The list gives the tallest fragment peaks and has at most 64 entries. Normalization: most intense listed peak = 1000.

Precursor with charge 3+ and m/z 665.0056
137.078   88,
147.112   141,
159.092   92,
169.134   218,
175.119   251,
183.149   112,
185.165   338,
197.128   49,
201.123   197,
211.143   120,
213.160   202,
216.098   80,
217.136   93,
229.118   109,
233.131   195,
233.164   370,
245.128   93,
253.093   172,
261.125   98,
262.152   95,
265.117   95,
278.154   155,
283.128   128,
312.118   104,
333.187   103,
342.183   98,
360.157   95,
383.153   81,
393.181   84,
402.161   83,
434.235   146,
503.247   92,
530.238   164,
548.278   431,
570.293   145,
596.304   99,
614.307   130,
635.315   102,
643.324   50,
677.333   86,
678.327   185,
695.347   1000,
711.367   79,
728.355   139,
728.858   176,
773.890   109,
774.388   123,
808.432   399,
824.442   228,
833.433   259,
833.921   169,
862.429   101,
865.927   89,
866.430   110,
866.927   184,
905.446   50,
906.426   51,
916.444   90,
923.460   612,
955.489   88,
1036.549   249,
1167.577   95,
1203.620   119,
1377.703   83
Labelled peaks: 147.11 [y1], 159.09 [immonium W], 233.16 [a2], 261.13 [y2-17], 278.15 [y2], 393.18 [y3], 530.24 [y4], 643.32 [y5], 773.89 [y12^2], 774.39 [y12^2 M+1], 866.93 [y14^2], 916.44 [y7], 923.46 [y15^2]
Candidate: FLADFRDLVSWIHDMK, 0.99
Mods: none; Calculated monoisotopic mass: 1991.9928 Da; Precursor mass error: +1.1 ppm; Share of listed intensity explained: 22%; Bond coverage: 9 of 15; Source protein: Uncharacterized protein (DPMN_194383, A0A9D3Y057); Protein positions: 249-264

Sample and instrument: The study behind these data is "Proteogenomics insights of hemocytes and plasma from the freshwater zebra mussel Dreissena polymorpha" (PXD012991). Sample source (organism): Dreissena polymorpha. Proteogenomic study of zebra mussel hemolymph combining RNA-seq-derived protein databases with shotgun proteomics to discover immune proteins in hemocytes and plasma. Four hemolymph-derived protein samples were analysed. The peptides result from digestion with trypsin. Acquisition instrument: Q Exactive.